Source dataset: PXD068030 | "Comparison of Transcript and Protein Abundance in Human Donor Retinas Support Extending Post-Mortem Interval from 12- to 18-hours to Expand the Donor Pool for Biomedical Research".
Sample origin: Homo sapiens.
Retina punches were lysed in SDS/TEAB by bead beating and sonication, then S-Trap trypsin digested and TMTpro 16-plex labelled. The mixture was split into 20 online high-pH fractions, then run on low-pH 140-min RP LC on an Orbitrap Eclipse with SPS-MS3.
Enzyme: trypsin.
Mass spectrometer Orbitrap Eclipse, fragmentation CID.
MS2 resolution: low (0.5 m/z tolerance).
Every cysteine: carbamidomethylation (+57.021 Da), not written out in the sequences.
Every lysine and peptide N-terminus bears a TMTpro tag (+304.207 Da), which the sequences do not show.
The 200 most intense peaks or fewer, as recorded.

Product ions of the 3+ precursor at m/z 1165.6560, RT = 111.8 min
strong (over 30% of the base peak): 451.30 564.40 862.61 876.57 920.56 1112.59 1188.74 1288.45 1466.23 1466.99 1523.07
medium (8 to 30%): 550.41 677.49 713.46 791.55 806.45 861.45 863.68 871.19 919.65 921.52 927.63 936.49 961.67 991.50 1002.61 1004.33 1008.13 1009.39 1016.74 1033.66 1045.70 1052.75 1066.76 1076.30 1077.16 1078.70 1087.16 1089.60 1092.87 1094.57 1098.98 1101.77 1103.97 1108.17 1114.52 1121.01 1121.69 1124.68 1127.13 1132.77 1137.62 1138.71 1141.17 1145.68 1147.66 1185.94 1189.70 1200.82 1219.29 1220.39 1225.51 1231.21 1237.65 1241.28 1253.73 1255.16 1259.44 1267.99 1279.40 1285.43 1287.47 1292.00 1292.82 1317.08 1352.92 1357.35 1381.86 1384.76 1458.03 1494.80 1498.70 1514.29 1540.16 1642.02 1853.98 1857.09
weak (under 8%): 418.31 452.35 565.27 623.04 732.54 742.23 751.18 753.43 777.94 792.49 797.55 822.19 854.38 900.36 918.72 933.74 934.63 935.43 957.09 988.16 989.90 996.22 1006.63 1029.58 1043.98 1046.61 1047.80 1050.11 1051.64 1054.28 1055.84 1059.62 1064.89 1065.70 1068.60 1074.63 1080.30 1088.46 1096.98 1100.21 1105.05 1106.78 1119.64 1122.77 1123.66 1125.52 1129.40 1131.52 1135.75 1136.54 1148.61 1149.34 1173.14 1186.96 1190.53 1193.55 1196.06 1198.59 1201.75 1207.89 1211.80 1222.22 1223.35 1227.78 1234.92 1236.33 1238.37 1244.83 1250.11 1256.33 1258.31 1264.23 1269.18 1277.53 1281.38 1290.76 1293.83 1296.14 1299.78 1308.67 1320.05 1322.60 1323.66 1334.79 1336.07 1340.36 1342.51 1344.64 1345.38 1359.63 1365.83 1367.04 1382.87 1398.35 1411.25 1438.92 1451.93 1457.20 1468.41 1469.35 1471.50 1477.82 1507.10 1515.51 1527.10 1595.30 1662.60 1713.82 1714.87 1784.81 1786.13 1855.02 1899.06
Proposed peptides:
1) ISTSLNPGNPVNNQIFLQEYVANLLK, firm, 99%
PTMs: only the fixed ones
Formula: C146[13C]14H258N36[15N]4O46
Mass error: +0.9 ppm
Intensity explained: 36%
Species: Homo sapiens
Measured neutral mass: 3493.946 Da
Residues the ladder does not order: S2-L5, P7-G8, P10-V11, N13-Q14
Annotation:
- 418.31: b1
- 451.30: y1
- 452.35: y1 13C
- 564.40: y2
- 565.27: y2 13C
- 677.49: y3
- 791.55: y4
- 792.49: y4 13C
- 806.45: b5
- 862.61: y5
- 863.68: y5 13C
- 871.19: b14^2
- 920.56: b6
- 921.52: b6 13C
- 927.63: b15^2
- 961.67: y6
- 1074.63: b8
- 1112.59: b18-H2O^2
- 1121.69: b18^2
- 1124.68: y7
- 1125.52: y7 13C
- 1188.74: b9
- 1189.70: b9 13C
- 1253.73: y8
- 1267.99: b20^2
- 1279.40: y20-H2O^2
- 1288.45: y20^2
- 1345.38: y21^2
- 1352.92: b22^2
- 1381.86: y9
- 1382.87: y9 13C
- 1384.76: b11
- 1466.23: b24^2
- 1494.80: y10
- 1498.70: b12
- 1523.07: b25^2
- 1642.02: y11
- 1853.98: b15
- 1855.02: b15 13C